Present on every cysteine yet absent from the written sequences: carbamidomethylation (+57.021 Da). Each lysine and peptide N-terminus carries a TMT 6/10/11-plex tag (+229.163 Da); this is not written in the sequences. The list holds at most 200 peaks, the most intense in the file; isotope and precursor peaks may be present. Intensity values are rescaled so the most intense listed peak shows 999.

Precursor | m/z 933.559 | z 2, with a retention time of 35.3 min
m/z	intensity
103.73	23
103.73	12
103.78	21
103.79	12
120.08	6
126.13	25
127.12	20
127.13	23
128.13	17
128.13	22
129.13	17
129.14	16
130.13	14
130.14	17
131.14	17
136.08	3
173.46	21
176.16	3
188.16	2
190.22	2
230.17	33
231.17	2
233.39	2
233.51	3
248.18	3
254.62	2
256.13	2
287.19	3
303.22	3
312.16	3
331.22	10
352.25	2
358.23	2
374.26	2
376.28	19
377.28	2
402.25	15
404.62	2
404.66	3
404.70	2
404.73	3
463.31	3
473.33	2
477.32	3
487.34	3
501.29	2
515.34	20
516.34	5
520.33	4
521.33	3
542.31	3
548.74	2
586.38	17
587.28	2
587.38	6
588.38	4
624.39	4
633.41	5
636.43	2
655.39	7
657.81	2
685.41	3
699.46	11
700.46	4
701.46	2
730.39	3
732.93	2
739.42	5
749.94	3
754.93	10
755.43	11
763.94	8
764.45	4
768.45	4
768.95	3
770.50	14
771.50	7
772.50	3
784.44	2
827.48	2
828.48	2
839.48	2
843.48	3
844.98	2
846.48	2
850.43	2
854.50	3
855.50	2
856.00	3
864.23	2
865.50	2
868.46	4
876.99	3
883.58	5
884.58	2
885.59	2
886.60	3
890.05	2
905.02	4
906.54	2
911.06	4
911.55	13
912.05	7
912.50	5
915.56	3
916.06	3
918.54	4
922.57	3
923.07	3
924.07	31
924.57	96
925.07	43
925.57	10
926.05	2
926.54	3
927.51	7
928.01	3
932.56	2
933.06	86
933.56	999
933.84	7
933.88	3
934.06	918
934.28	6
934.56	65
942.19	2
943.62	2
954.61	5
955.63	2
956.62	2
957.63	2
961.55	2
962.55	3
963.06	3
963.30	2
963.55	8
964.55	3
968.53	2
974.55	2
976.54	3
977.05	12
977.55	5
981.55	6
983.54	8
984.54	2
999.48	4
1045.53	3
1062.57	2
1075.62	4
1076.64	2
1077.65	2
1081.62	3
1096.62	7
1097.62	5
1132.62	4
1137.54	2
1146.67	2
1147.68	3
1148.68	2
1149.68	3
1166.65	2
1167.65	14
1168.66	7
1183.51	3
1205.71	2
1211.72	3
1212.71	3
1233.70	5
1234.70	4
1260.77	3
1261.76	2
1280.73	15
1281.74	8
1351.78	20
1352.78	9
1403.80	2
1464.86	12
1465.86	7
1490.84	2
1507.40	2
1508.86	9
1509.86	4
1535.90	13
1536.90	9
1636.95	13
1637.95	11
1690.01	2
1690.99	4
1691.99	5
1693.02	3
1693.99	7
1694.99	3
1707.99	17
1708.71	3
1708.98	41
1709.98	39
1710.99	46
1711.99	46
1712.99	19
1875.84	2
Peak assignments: 126.13 reporter ion, 127.12 reporter ion, 127.13 reporter ion, 128.13 reporter ion, 128.13 reporter ion, 129.13 reporter ion, 129.14 reporter ion, 130.13 reporter ion, 130.14 reporter ion, 131.14 reporter ion, 230.17 tag ion, 231.17 tag ion isotope, 303.22 a1, 331.22 b1, 374.26 a2, 376.28 y1, 377.28 y1 isotope, 402.25 b2, 463.31 y2, 487.34 a3, 515.34 b3, 516.34 b3 isotope, 520.33 y3, 521.33 y3 isotope, 586.38 b4, 587.38 b4 isotope, 588.38 b4 2nd isotope, 633.41 y4, 699.46 b5, 700.46 b5 isotope, 701.46 b5 2nd isotope, 732.93 y12++, 768.45 y13++, 768.95 y13++ isotope, 770.50 b6, 771.50 b6 isotope, 772.50 b6 2nd isotope, 784.44 y5, 883.58 b7, 884.58 b7 isotope, 885.59 b7 2nd isotope, 912.50 y6, 933.56 parent++, 934.06 parent++ isotope, 934.56 parent++ 2nd isotope, 954.61 b8, 983.54 y7, 984.54 y7 isotope, 1096.62 y8, 1097.62 y8 isotope, 1167.65 y9, 1168.66 y9 isotope, 1205.71 a10, 1233.70 b10, 1234.70 b10 isotope, 1280.73 y10, 1281.74 y10 isotope, 1351.78 y11, 1352.78 y11 isotope, 1403.80 b12, 1464.86 y12, 1465.86 y12 isotope, 1490.84 b13, 1535.90 y13, 1536.90 y13 isotope
Best hit: TALALAIAQELGSK with a sodium ion in place of a proton (+21.982 Da); the site is not settled
Probability correct: 0.90
Organism: Homo sapiens; Precursor neutral mass: 1865.103 Da

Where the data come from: The sample was taken from Homo sapiens. The sample: material: sperm from semen; clinical group: normal. Proteolysis was carried out with trypsin. MS instrument: Orbitrap Fusion | fragmentation: HCD.